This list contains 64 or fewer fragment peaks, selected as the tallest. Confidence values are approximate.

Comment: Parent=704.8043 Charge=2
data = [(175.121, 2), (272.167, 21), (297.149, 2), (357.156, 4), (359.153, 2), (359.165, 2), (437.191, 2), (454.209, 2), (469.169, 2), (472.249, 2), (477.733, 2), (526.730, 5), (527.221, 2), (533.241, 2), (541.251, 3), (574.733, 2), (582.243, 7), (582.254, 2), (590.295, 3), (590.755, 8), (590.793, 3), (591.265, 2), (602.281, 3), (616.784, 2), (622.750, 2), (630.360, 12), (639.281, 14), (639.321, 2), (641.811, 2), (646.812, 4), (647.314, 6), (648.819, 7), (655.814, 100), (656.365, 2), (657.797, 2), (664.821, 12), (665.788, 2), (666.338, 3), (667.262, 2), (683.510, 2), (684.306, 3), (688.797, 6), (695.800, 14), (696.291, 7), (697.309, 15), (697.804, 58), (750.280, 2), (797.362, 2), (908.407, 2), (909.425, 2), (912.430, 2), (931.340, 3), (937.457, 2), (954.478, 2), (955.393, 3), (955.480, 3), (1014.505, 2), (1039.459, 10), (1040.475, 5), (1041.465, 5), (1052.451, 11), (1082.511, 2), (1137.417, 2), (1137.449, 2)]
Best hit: MPQPSSGRES(ph)PR (85%); or MPQPS(ph)SGRESPR (10%); or MPQPSS(ph)GRESPR (5%)
Modifications: phosphorylation on S10
Calculated monoisotopic mass: 1407.5966 Da
Explained intensity: 54%
From protein: NADH dehydrogenase [ubiquinone] flavoprotein 3, mitochondrial (NDUFV3, P56181)
Position in protein: 96-107
Precursor neutral mass: 1407.594 Da
Order not fixed by the main ion series: S6-S10
Fragment assignments, assuming the first: {"175.121": "y1", "272.167": "y2", "357.156": "b3", "437.191": "b4-NH3", "454.209": "b4", "477.733": "y9-H3PO4 2+", "526.730": "y9 2+", "541.251": "b5", "582.243": "y10-NH3 2+", "590.295": "y11-H3PO4 2+", "590.755": "y10 2+", "590.793": "y11-H3PO4 2+ isotope", "639.281": "y11 2+", "655.814": "p-H3PO4 2+", "695.800": "p-H2O 2+", "696.291": "p-NH3 2+", "954.478": "y9-H3PO4", "955.393": "y8", "955.480": "y9-H3PO4 isotope", "1039.459": "b10-H3PO4", "1052.451": "y9", "1082.511": "y10-H3PO4", "1137.449": "b10"}

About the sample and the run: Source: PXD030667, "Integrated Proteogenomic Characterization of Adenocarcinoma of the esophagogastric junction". Taxonomy: Homo sapiens. The peptides come from proteins digested with trypsin. Spectrometer: autoflex.